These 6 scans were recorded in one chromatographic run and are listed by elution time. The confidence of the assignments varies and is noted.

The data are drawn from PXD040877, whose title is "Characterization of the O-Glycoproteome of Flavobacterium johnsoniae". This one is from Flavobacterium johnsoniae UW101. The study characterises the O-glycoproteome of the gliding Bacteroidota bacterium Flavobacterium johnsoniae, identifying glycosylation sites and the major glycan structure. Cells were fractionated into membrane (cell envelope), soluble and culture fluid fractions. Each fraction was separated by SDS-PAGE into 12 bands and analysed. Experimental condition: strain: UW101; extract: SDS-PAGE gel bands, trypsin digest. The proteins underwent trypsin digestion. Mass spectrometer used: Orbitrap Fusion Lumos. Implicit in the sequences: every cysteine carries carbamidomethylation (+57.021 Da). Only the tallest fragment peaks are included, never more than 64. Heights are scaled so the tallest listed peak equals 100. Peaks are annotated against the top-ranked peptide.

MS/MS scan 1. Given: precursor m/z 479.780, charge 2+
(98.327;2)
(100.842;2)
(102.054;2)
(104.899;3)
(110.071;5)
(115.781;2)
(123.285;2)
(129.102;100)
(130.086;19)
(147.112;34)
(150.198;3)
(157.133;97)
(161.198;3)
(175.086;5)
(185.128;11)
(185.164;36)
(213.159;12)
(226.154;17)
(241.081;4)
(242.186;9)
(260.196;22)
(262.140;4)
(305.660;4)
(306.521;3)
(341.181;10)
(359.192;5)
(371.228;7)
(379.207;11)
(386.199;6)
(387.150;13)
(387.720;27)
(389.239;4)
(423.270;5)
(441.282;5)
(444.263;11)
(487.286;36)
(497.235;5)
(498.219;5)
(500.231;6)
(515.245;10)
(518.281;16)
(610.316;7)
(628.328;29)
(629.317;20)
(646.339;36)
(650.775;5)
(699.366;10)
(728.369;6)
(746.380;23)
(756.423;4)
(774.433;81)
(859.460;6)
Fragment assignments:
| m/z | ion |
|---|---|
| 147.112 | y1 |
| 260.196 | y2 |
| 389.239 | y3 |
| 518.281 | y4 |
| 646.339 | y5 |
| 774.433 | y6 |
| 387.720 | y6²⁺ |
| 444.263 | y7²⁺ |
| 185.128 | b2 |
| 441.282 | b4 |
| 699.366 | b6 |
| 129.102 | y1-H2O |
| 130.086 | y1-NH3 |
| 242.186 | y2-H2O |
| 371.228 | y3-H2O |
| 628.328 | y5-H2O |
| 629.317 | y5-NH3 |
| 756.423 | y6-H2O |
| 379.207 | y6-NH3²⁺ |
| 423.270 | b4-H2O |
| 341.181 | b6-H2O²⁺ |
| 157.133 | a2 |
| 386.199 | int. KQE |
| 387.150 | int. QEE |
| 500.231 | int. QEEI |
| 515.245 | int. KQEE |
| 102.054 | Imm-E |
Possible sequences:
* AIKQEEIK - 0.99

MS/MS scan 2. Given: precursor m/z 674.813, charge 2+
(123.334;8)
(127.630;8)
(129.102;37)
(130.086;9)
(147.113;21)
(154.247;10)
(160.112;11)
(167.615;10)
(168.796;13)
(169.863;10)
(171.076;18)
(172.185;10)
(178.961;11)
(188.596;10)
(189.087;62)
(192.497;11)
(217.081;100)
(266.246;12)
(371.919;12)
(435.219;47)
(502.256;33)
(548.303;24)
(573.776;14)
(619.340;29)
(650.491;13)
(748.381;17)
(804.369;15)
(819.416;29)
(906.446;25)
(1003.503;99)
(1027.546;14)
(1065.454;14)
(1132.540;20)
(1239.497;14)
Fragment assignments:
| m/z | ion |
|---|---|
| 147.113 | y1 |
| 435.219 | y4 |
| 548.303 | y5 |
| 619.340 | y6 |
| 748.381 | y7 |
| 819.416 | y8 |
| 906.446 | y9 |
| 1003.503 | y10 |
| 502.256 | y10²⁺ |
| 1132.540 | y11 |
| 217.081 | b2 |
| 129.102 | y1-H2O |
| 130.086 | y1-NH3 |
| 189.087 | a2 |
Possible sequences:
* SEEPSAEAISSNK - 0.99

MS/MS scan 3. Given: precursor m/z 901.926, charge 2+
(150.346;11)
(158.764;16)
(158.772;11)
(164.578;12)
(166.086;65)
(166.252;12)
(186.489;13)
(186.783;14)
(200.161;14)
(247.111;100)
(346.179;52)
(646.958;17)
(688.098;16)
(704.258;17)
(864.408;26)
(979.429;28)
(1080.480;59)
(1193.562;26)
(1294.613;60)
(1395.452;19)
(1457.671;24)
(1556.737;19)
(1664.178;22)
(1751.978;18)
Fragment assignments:
| m/z | ion |
|---|---|
| 864.408 | y8 |
| 979.429 | y9 |
| 1080.480 | y10 |
| 1193.562 | y11 |
| 1294.613 | y12 |
| 1457.671 | y13 |
| 1556.737 | y14 |
| 247.111 | b2 |
| 346.179 | b3 |
Possible sequences:
* VM[Oxidation]VYTLTDSDTNKDGK - 0.90

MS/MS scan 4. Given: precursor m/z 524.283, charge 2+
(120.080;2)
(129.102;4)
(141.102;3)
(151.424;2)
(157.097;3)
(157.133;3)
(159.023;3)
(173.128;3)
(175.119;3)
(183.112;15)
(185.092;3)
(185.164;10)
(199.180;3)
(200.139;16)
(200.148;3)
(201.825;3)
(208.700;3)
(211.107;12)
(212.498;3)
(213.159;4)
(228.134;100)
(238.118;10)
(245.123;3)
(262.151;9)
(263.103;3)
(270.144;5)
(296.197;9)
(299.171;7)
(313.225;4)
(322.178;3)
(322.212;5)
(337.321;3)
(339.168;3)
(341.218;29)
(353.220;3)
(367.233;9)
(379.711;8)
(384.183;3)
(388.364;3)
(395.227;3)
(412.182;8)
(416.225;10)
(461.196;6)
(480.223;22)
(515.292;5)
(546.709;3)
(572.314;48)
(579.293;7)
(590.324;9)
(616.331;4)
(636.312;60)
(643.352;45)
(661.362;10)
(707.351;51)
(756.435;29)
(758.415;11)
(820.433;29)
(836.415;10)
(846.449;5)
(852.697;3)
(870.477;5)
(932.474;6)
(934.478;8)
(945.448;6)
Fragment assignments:
| m/z | ion |
|---|---|
| 175.119 | y1 |
| 262.151 | y2 |
| 480.223 | y4 |
| 579.293 | y5 |
| 636.312 | y6 |
| 707.351 | y7 |
| 820.433 | y8 |
| 934.478 | y9 |
| 228.134 | b2 |
| 341.218 | b3 |
| 245.123 | y2-NH3 |
| 416.225 | y4-CH4SO |
| 515.292 | y5-CH4SO |
| 572.314 | y6-CH4SO |
| 643.352 | y7-CH4SO |
| 756.435 | y8-CH4SO |
| 870.477 | y9-CH4SO |
| 211.107 | b2-NH3 |
| 395.227 | b4-NH3 |
| 200.139 | a2 |
| 313.225 | a3 |
| 129.102 | int. GV-CO |
| 157.097 | int. GV |
| 299.171 | int. NLA |
Possible sequences:
* LNLAGVAM[Oxidation]SR - 0.99
Further peaks fit a co-eluting peptide: LSSPATLNSR, charge 2, m/z 523.28; its peaks: y5 590.324, y6 661.362, y7 758.415, y9 932.474

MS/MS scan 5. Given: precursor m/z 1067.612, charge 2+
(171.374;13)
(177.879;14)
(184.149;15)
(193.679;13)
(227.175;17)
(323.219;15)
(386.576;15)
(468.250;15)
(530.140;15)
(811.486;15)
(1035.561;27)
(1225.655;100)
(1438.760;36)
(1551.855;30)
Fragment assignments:
| m/z | ion |
|---|---|
| 1225.655 | y10 |
| 1438.760 | y12 |
| 1551.855 | y13 |
| 227.175 | b2 |
Possible sequences:
* ILLDKINVPGIKTYEVYR - 0.60

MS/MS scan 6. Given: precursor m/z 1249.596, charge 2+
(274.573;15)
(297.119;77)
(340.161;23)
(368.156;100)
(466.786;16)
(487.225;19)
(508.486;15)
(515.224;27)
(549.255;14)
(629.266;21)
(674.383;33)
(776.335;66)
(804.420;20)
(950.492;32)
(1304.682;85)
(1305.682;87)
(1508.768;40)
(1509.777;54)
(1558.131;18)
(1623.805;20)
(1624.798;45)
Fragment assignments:
| m/z | ion |
|---|---|
| 674.383 | y6 |
| 950.492 | y8 |
| 1304.682 | y11 |
| 1508.768 | y13 |
| 1623.805 | y14 |
| 297.119 | b3 |
| 368.156 | b4 |
| 515.224 | b5 |
| 629.266 | b6 |
| 776.335 | b7 |
| 340.161 | a4 |
| 1305.682 | y11 isotope |
| 1509.777 | y13 isotope |
Possible sequences:
* [Gln->pyro-Glu]-QANAFNFVDGFPEKFETLVGER - 0.90